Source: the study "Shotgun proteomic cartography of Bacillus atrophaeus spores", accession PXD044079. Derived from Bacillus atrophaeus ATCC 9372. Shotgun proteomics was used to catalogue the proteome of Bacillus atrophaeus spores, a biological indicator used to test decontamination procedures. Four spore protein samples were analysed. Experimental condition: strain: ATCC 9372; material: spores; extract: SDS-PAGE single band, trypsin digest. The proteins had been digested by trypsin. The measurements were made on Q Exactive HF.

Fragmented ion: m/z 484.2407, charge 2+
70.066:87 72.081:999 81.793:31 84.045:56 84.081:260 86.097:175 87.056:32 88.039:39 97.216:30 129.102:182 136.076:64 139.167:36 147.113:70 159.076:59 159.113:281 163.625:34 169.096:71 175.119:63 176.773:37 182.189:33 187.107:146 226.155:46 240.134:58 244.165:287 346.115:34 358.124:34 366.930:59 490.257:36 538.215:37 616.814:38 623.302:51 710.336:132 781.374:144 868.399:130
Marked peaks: 70.066 (Imm-P) | 72.081 (Imm-V) | 84.081 (Imm-K-NH3) | 88.039 (Imm-D) | 129.102 (y1-H2O+) | 136.076 (Imm-Y) | 147.113 (y1+) | 159.076 (SA internal) | 159.113 (a2+) | 169.096 (b2-H2O+) | 187.107 (b2+) | 226.155 (y2-H2O+) | 240.134 (b3-H2O+) | 244.165 (y2+) | 623.302 (y5+) | 710.336 (y6+) | 781.374 (y7+) | 868.399 (y8+)
Ranked matches:
- VSASDYTPK, 0.99
PTMs: none
Theoretical neutral mass: 966.4658 Da
Error: +1.1 ppm
Matched intensity: 80%
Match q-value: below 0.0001
Protein: NADPH dehydrogenase (namA, A0ABM5LYM7)
Position in protein: 216-224
Neutral mass: 966.467 Da
Residues the ladder does not order: D5-T7